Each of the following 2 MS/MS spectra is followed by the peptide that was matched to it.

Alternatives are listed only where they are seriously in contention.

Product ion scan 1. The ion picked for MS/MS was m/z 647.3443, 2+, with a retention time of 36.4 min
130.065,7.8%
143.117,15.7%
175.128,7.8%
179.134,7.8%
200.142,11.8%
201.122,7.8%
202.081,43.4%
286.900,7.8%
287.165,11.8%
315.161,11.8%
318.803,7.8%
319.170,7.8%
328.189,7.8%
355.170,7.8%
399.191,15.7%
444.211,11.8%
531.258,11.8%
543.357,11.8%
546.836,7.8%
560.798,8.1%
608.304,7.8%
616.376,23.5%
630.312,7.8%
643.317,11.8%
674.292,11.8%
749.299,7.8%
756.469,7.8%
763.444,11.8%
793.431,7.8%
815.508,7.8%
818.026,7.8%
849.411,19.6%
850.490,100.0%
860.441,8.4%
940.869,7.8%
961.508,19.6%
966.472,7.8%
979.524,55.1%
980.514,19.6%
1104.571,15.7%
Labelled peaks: 616.38 is y5, 763.44 is y6, 850.49 is y7, 979.52 is y8, 202.08 is b2, 315.16 is b3, 444.21 is b4, 961.51 is y8-18
Peptide: SNIESFSQLLR
Reliability: 0.99
Modifications: none | Precursor mass error: +1.2 ppm | Share of listed intensity explained: 46% | Bonds covered: 5 of 10 | Species: Actinidia chinensis

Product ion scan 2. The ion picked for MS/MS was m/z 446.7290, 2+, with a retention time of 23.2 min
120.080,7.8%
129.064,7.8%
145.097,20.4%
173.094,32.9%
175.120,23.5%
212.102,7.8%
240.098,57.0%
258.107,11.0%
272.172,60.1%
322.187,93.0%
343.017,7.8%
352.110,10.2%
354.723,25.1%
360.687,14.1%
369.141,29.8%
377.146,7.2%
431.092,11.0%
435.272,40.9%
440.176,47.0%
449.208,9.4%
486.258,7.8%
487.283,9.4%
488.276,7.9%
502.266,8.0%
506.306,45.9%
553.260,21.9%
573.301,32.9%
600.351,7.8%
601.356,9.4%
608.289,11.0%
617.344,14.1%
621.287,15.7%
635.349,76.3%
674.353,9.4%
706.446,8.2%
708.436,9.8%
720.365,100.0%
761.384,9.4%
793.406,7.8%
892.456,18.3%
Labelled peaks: 175.12 is y1, 322.19 is y2, 435.27 is y3, 506.31 is y4, 635.35 is y5, 258.11 is b2, 617.34 is y5-18, 240.10 is b2-18, 369.14 is b3-18, 440.18 is b4-18, 553.26 is b5-18, 892.46 is p, 120.08 is imm(F)
Peptide: EQEAIFR
Reliability: 0.90
Lower-ranked matches: TAFSVDPR [0.05]
Modifications: none | Precursor mass error: -1.8 ppm | Share of listed intensity explained: 51% | Bonds covered: 5 of 6

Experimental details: In terms of species, the sample is from Actinidia chinensis. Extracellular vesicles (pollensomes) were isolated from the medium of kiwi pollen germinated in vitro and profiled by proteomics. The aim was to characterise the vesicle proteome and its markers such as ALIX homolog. Sample details: material: extracellular vesicles from pollen; treatment: germinated pollen; medium: germination medium (10% sucrose, boric acid, calcium nitrate). The sample was digested using trypsin. Source instrument: TripleTOF 6600.